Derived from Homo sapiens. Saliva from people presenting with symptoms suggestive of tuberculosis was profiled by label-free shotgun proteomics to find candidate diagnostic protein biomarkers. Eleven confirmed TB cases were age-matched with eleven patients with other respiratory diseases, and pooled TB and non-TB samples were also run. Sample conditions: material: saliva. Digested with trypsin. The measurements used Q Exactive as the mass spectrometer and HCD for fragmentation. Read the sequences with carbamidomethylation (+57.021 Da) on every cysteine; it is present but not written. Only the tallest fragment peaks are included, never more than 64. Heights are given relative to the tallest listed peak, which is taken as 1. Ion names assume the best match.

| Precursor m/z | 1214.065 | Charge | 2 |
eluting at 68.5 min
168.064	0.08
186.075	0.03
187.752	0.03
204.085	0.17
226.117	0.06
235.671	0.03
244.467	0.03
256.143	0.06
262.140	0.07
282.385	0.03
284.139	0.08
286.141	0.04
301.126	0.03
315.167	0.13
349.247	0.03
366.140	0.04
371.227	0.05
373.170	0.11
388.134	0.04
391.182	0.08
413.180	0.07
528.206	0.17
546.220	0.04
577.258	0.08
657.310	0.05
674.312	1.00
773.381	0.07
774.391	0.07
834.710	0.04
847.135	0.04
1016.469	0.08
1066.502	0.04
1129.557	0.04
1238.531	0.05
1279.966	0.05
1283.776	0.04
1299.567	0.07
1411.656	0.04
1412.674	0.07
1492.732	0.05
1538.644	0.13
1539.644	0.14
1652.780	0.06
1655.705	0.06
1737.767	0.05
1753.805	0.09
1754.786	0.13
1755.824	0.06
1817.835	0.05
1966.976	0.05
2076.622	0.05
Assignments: 262.140 [y(2) +DK]; 391.182 [y(3) +E]; 577.258 [y(4) +W]; 674.312 [y(5) +P]; 773.381 [y(6) +V]; 1016.469 [y(8) +NE]; 1129.557 [y(9) +I]; 371.227 [b(3) +LKE]; 1411.656 [b(11)]; 1753.805 [b(14) +NEV]; 373.170 [y(3)-18]; 256.143 [PW-28 internal]; 284.139 [PW internal]; 388.134 [EEE internal]; 413.180 [PWE internal]; 528.206 [PWED internal]
Ranked matches: {"LKEEEFCSFQINEVPWEDK": "90%"}
Calculated monoisotopic mass: 2426.1100 Da
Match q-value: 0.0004
Protein: Cystatin-D (CST5, P28325)
Protein positions: 113-131
Taxon: Homo sapiens
Measured neutral mass: 2426.115 Da